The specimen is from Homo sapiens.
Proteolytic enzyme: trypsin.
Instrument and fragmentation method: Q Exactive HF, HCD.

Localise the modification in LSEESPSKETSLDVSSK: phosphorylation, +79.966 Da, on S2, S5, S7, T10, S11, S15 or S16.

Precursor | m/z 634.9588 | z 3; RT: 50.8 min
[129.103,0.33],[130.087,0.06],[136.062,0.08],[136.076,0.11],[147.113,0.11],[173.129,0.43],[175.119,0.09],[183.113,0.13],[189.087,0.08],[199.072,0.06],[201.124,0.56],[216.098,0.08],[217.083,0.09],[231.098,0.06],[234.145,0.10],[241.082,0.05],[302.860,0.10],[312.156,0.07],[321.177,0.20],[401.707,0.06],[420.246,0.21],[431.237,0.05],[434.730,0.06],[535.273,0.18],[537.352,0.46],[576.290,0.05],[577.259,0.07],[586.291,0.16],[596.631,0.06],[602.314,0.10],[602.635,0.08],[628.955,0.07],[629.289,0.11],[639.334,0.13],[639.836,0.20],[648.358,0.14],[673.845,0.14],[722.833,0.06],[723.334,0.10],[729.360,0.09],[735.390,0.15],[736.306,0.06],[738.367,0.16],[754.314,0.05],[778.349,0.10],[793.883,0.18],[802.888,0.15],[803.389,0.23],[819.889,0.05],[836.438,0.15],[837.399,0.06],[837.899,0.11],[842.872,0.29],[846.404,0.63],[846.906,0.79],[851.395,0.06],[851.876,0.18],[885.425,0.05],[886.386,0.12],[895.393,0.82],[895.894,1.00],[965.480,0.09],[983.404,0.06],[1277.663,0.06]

The peptide is LSEES[+79.9663]PSKETSLDVSSK; the site is S5. The evidence from y12^2+ at 639.334 and y12 at 1277.663 fits S5 and not S7. Modification at S5 explains b2 at 201.124, y13^2+ at 722.833 and y15^2+ at 851.876; modification at S2 does not. S5 accounts for y12^2+ at 639.334, y8 at 836.438 and y9 at 965.480, which T10 cannot do.

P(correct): 0.99
Peak labels:
y1 147.11
y2 234.15
y3 321.18
y4 420.25
y5 535.27
y6 648.36
y7 735.39
y8 836.44
y9 965.48
y12 1277.66
y12^2+ 639.33
y13^2+ 722.83
y15^2+ 851.88
y16^2+ 895.39
b2 201.12
y1-18 129.10
y1-17 130.09
y13-98^2+ 673.85
y14-98^2+ 738.37
y14-18^2+ 778.35
y15-98^2+ 802.89
y15-18^2+ 842.87
y16-98^2+ 846.40
y16-18^2+ 886.39
b2-18 183.11
b3-18 312.16
a2 173.13
p-18^3+ 628.96
p-17^3+ 629.29
int TS 189.09
int SE-18 199.07
int SE 217.08
int ET 231.10
y12^2+ iso1 639.84
y13^2+ iso1 723.33
y15-98^2+ iso1 803.39
y16-98^2+ iso1 846.91
y16^2+ iso1 895.89